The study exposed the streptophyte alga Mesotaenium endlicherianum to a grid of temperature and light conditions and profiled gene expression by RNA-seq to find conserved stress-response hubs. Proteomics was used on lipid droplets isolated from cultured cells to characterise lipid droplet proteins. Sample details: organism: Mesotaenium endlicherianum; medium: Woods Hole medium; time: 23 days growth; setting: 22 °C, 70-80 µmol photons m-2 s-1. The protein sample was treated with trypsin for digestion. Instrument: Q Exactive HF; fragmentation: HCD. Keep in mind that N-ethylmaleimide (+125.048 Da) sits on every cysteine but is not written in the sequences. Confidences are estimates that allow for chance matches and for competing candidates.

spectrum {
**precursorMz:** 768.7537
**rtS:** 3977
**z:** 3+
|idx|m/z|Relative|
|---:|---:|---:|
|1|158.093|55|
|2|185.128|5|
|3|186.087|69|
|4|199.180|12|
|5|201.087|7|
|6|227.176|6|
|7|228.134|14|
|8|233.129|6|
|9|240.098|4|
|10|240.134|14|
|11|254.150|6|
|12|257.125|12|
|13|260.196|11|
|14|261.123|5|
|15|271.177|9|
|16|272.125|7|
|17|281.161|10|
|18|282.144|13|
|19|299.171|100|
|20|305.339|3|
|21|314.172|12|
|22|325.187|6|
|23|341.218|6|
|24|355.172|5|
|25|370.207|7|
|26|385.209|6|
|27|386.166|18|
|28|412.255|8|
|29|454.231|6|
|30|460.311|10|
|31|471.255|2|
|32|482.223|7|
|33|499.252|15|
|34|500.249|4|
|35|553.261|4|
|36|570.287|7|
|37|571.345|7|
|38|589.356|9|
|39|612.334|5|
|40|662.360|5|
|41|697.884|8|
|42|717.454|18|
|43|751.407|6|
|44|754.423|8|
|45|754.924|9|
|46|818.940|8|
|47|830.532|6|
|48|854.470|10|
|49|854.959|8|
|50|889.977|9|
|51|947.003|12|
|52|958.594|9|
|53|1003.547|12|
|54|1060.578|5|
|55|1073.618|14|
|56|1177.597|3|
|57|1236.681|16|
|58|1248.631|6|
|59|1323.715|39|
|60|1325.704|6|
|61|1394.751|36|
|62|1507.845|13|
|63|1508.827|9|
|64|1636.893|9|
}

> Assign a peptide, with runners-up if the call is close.
NAIINAAELASYDQVKETILK
How sure: near certain

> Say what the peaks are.
m/z 158.09: a2
m/z 185.13: internal-AI
m/z 186.09: b2
m/z 199.18: internal-II-CO
m/z 201.09: internal-AE
m/z 227.18: internal-II
m/z 228.13: internal-IN
m/z 257.13: internal-NAA
m/z 260.20: y2
m/z 271.18: a3
m/z 272.13: internal-AAE
m/z 281.16: b3-H2O
m/z 282.14: b3-NH3
m/z 299.17: b3
m/z 314.17: internal-AEL
m/z 341.22: internal-IIN
m/z 370.21: internal-INAA
m/z 385.21: internal-AAEL
m/z 386.17: internal-NAAE
m/z 412.26: b4
m/z 471.26: internal-DQVK
m/z 662.36: y11²⁺
m/z 697.88: y12²⁺
m/z 754.42: y13²⁺
m/z 754.92: y13²⁺ iso1
m/z 818.94: y14²⁺
m/z 830.53: y7
m/z 854.47: y15²⁺
m/z 889.98: y16²⁺
m/z 947.00: y17²⁺
m/z 958.59: y8
m/z 1003.55: y18²⁺
m/z 1073.62: y9
m/z 1236.68: y10
m/z 1323.72: y11
m/z 1394.75: y12
m/z 1507.85: y13
m/z 1636.89: y14

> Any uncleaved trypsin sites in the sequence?
Number missed: 1, directly after K16.

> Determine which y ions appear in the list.
y2, y7, y8, y9, y10, y11, y12, y13, y14, y15, y16, y17 and y18.